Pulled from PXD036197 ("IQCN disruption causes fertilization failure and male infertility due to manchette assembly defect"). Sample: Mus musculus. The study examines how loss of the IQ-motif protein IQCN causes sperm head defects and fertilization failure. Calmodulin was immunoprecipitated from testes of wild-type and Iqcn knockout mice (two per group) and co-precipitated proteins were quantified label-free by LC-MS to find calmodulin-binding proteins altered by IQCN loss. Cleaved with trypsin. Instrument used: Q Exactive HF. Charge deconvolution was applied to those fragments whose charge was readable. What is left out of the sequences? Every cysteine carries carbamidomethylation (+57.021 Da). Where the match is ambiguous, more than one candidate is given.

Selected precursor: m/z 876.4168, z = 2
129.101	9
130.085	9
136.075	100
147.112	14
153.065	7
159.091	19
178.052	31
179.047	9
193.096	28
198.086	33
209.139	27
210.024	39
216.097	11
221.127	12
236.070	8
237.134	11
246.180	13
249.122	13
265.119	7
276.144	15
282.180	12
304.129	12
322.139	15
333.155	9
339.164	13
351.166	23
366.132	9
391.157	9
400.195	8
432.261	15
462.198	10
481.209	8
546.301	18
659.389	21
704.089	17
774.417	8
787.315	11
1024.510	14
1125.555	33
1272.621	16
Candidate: ASGYTFTSYDINWVK
How sure: 0.99
Modifications: none; Theoretical neutral mass: 1750.8203 Da; Intensity explained: 59%; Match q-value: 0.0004
Ion assignments: y1-H2O (129.101), y1-NH3 (130.085), imm. Y (136.075), y1 (147.112), imm. W (159.091), b3-H2O (198.086), b3 (216.097), int(TF-CO) (221.127), y2 (246.180), int(TF) (249.122), int(YT) (265.119), int(GYT-H2O) (304.129), int(GYT) (322.139), int(NWV) (400.195), y3 (432.261), b5-H2O (462.198), y4 (546.301), y5 (659.389), y6 (774.417), y8 (1024.510), y9 (1125.555), y10 (1272.621)